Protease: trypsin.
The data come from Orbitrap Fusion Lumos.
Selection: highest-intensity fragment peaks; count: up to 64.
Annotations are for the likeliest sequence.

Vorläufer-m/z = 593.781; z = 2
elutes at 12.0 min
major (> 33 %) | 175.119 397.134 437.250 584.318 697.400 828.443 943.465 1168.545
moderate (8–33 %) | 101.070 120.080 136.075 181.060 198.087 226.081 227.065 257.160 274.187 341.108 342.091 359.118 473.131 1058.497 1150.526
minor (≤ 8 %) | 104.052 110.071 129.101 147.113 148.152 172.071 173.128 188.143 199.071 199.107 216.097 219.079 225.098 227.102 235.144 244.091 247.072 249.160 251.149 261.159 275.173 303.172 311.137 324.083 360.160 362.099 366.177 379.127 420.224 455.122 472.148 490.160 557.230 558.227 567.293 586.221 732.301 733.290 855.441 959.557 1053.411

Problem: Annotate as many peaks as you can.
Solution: 101.070 (a1), 104.052 (imm(M)), 120.080 (imm(F)), 136.075 (imm(Y)), 175.119 (y1), 216.097 (a2), 219.079 (internal-DM-CO), 226.081 (b2-H2O), 227.065 (b2-NH3), 244.091 (b2), 247.072 (internal-DM), 257.160 (y2-NH3), 261.159 (internal-LF), 274.187 (y2), 311.137 (internal-FY), 341.108 (b3-H2O), 342.091 (b3-NH3), 359.118 (b3), 360.160 (internal-DML), 362.099 (internal-DDM), 420.224 (y3-NH3), 437.250 (y3), 472.148 (b4-H2O), 473.131 (b4-NH3), 490.160 (b4), 567.293 (y4-NH3), 584.318 (y4), 586.221 (b5-NH3), 697.400 (y5), 732.301 (b6-H2O), 733.290 (b6-NH3), 828.443 (y6), 943.465 (y7), 1058.497 (y8)

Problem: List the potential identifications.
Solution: QDDMLFYVR 0.99

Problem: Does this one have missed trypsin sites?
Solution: None.

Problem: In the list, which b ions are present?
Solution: b2, b3 and b4.

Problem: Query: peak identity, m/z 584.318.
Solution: m/z 584.318 is assigned as y4, that is, the last 4 residues (FYVR), charge 1+.

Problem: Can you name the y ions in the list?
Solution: y1, y2, y3, y4, y5, y6, y7 and y8.